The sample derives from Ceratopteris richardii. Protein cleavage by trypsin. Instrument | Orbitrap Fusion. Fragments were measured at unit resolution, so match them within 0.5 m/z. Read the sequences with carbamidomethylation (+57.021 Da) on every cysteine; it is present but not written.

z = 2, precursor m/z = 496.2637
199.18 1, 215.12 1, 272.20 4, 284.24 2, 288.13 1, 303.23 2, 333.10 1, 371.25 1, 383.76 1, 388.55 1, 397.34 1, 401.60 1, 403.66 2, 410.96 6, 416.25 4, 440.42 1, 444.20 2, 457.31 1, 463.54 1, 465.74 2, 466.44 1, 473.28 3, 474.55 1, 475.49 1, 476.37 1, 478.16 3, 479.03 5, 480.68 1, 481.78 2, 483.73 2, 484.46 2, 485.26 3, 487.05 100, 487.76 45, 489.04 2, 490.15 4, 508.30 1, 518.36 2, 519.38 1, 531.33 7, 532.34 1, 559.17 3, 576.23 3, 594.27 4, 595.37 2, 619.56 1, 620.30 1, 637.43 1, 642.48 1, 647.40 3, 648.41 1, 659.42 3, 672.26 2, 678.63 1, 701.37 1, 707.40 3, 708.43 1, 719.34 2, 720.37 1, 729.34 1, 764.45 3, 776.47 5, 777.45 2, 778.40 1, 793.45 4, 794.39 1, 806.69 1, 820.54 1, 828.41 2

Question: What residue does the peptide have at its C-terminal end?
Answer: K, lysine.

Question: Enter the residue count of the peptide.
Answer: It contains 9 residues.

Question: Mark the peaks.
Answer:
y3 303.23
y4 416.25
precursor-18^2 487.05
y5 531.33
y5 isotope 532.34
b5-17 559.17
b5 576.23
y6 659.42
b6-17 672.26
b8-17 828.41

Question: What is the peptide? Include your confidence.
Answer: {"QGFQDLGVK": "95%"}